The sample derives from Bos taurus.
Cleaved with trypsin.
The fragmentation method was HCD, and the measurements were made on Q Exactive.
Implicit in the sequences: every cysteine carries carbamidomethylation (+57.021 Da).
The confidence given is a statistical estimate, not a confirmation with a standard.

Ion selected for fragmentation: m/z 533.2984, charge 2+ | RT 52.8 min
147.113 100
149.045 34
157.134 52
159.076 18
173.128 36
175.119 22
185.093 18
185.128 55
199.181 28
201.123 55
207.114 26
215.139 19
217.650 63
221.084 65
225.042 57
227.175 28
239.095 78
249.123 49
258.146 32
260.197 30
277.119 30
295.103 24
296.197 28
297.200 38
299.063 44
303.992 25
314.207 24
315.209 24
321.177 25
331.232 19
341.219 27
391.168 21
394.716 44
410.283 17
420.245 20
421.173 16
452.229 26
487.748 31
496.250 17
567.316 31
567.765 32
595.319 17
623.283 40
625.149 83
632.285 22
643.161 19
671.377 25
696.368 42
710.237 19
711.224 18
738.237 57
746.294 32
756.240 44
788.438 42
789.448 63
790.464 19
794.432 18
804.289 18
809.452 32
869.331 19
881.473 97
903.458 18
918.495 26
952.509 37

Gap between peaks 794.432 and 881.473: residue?
Measured gap 87.041 versus residue mass 87.032: a match to serine (S).

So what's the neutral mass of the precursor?
Using (m/z − 1.00728) × 2, the mass is 1064.582 Da.

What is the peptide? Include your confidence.
- LASGGLFVSSK, probability 0.99

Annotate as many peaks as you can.
- 147.113: y1
- 321.177: y3
- 420.245: y4
- 567.316: y5
- 794.432: y8
- 881.473: y9
- 952.509: y10
- 185.128: b2
- 157.134: a2

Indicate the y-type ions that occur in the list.
y1, y3, y4, y5, y8, y9 and y10.